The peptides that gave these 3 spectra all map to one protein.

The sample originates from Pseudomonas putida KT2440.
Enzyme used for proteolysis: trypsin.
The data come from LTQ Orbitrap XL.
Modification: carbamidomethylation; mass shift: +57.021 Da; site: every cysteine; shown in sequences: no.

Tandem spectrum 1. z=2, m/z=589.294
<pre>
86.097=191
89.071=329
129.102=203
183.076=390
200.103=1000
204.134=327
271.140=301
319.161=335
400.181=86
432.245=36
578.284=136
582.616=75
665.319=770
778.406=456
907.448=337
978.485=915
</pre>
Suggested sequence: AQAEISSSQTR (99%)
Identified fragments:
- imm(L/I), 86.097
- b2-17, 183.076
- b2, 200.103
- b3, 271.140
- b4, 400.181
- y5, 578.284
- y6, 665.319
- y7, 778.406
- y8, 907.448
- y9, 978.485

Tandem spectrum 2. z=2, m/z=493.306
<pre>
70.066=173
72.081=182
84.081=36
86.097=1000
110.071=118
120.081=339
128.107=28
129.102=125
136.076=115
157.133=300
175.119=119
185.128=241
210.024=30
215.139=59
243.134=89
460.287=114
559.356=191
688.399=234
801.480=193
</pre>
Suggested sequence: ALLEVAITR (99%)
Identified fragments:
- imm(V), 72.081
- imm(L/I), 86.097
- a2, 157.133
- y1, 175.119
- b2, 185.128
- internal IT, 215.139
- internal LE, 243.134
- y4, 460.287
- y5, 559.356
- y6, 688.399
- y7, 801.480

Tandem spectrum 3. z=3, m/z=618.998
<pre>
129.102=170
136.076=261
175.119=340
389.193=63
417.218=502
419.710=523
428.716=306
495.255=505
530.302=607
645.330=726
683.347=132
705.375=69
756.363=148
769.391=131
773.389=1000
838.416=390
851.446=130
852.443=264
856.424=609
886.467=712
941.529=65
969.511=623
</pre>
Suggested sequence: RQELAGNSLLQDLGNAR (99%)
Identified fragments:
- y1, 175.119
- y4, 417.218
- b8-18(2+), 419.710
- b8(2+), 428.716
- y5, 530.302
- y6, 645.330
- y7-17, 756.363
- b7, 769.391
- y7, 773.389
- b8-18, 838.416
- b8, 856.424
- y8, 886.467
- b9, 969.511

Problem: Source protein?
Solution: Mechanosensitive channel protein, intermediate (Smaller, MscS-like) conductance, K+ efflux (kefA, Q88CW3).

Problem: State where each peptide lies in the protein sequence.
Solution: AQAEISSSQTR (153-163), RQELAGNSLLQDLGNAR (204-220), ALLEVAITR (395-403).

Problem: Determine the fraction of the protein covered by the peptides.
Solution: 37 of 1102 residues covered (3%).